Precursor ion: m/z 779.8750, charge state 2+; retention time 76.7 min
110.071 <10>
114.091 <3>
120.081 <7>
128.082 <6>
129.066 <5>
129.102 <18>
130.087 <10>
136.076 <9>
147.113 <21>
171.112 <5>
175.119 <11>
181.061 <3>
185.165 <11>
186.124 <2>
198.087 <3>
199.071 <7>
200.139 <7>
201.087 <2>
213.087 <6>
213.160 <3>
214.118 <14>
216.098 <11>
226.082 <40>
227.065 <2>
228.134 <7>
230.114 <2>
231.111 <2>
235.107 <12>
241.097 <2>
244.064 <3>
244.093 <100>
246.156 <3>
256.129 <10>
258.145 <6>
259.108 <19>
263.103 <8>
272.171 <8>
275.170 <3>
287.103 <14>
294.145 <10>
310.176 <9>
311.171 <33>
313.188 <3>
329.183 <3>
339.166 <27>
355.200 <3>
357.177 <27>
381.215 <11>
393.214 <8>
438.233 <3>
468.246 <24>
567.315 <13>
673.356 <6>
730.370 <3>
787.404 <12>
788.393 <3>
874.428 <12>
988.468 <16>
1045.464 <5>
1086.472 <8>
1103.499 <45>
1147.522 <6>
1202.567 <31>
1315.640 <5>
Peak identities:
m/z 147.113: y1 +K
m/z 310.176: y2 +Y
m/z 381.215: y3 +A
m/z 468.246: y4 +S
m/z 567.315: y5 +V
m/z 730.370: y6 +Y
m/z 787.404: y7 +G
m/z 874.428: y8 +S
m/z 988.468: y9 +N
m/z 1103.499: y10 +D
m/z 1202.567: y11 +V
m/z 1315.640: y12 +I
m/z 244.093: b2 +EN
m/z 357.177: b3 +I
m/z 129.102: y1-H2O
m/z 130.087: y1-NH3
m/z 1086.472: y10-NH3
m/z 226.082: b2-H2O
m/z 227.065: b2-NH3
m/z 339.166: b3-H2O
m/z 438.233: b4-H2O
m/z 216.098: a2
m/z 329.183: a3
m/z 185.165: IV-CO internal
m/z 200.139: NI-CO internal
m/z 213.160: IV internal
m/z 228.134: NI internal
m/z 235.107: AY internal
m/z 258.145: VSA internal
m/z 136.076: imm Y
Proposed peptide: ENIVDNSGYVSAYK
Confidence: 99%
Modifications: none; Matched intensity: 68%; Cleavages seen: 12 of 13; Protein match: Tubulin polymerization-promoting protein family member 3 (TPPP3, H0Z5T1); Residues: 245-258; Taxon: Taeniopygia guttata; Observed mass: 1557.735 Da

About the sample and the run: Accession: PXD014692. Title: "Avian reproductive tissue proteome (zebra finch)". The sample under study is from Taeniopygia guttata. Sample details: run type: fraction series; extract: RIPA buffer protein extract, SDS-PAGE in-gel tryptic digest. The digest was prepared with trypsin. Spectra were recorded on Q Exactive using HCD fragmentation.